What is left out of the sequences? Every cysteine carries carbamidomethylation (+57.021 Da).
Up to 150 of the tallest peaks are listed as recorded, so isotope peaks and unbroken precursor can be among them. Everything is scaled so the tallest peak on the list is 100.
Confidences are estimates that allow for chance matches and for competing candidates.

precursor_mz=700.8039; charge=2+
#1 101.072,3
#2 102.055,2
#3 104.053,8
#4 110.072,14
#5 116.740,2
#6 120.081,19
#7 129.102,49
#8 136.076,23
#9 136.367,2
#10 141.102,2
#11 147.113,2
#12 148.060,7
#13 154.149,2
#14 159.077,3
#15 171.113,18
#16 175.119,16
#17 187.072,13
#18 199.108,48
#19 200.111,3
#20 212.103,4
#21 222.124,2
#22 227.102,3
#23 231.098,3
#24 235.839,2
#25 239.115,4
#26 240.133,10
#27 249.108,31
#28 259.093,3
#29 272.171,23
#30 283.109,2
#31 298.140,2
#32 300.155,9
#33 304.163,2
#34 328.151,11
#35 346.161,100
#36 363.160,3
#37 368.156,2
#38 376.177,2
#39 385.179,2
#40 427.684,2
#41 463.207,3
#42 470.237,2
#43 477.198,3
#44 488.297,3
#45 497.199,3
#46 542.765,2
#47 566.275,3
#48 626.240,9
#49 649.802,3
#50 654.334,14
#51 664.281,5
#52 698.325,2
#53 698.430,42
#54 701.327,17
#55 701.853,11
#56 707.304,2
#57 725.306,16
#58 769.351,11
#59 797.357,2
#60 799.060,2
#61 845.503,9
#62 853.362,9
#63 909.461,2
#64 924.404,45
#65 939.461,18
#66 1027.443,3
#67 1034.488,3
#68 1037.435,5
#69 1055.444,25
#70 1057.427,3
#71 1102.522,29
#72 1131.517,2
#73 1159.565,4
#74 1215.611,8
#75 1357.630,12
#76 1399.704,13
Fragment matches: immonium Q at 101.07 | immonium E at 102.06 | immonium M at 104.05 | immonium H at 110.07 | y1 at 148.06 | y2-H2O at 231.10 | b2 at 239.12 | y2 at 249.11 | y3-H2O at 328.15 | y3 at 346.16 | b6²⁺ at 363.16 | b3 at 368.16 | y4 at 477.20 | b4 at 497.20 | b5 at 626.24 | b6-H2O at 707.30 | b6 at 725.31 | b7 at 853.36 | b8 at 924.40 | b9-H2O at 1037.44 | b9 at 1055.44
What it could be:
1. HTEEEVQAMPTE - almost certain, 99%
Share of listed intensity explained: 38% | Bonds covered: 10 of 11 | Observed mass: 1399.593 Da | Residues the ladder does not order: H1-T2

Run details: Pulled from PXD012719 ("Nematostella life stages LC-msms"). The sample was sourced from Nematostella vectensis. Digested with trypsin. Which instrument? Q Exactive. The peak lists were processed by MaxQuant, which moves fragments of known charge to their 1+ m/z.